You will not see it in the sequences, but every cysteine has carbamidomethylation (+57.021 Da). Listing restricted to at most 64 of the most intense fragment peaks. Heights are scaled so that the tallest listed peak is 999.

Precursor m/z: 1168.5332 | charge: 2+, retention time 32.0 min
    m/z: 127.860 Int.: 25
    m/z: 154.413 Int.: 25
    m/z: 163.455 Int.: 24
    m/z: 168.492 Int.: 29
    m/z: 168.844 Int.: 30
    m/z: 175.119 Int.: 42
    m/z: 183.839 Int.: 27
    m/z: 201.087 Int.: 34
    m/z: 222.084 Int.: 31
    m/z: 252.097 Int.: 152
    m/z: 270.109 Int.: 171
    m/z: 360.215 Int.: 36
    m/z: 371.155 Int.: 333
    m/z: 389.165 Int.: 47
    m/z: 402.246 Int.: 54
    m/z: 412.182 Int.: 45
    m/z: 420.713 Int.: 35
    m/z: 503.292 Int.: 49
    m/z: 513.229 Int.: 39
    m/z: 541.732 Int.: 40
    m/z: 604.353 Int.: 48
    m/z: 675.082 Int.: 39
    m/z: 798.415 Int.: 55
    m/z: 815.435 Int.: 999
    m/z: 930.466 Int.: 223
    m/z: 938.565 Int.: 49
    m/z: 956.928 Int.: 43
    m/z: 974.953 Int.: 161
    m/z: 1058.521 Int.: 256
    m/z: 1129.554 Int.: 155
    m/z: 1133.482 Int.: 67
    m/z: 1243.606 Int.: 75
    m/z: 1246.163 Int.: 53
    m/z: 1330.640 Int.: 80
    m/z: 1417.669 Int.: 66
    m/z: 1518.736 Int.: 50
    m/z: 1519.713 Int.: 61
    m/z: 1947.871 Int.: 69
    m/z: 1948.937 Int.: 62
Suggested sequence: [Acetyl]-ASSTPSSSATSSNAGADPNTTNLR, confident
PTMs: acetylation on the N-terminus; Calculated monoisotopic mass: 2335.0524 Da; Cleavages seen: 13 of 23; Precursor neutral mass: 2335.052 Da; Order not shown by the fragments: A1-S2, S3-T4, P5-A9, G15-A16, P18-T20, N22-L23
Annotation: 175.119 = y(1); 201.087 = b(2); 270.109 = b(3)-H2O; 371.155 = b(4)-H2O; 389.165 = b(4); 402.246 = y(3); 503.292 = y(4); 798.415 = y(7)-NH3; 815.435 = y(7); 930.466 = y(8); 1058.521 = y(10); 1129.554 = y(11); 1243.606 = y(12); 1330.640 = y(13); 1417.669 = y(14); 1518.736 = y(15); 1947.871 = y(20)

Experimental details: Organism of origin: Homo sapiens. The protein sample was treated with trypsin for digestion. Fragmentation method: HCD.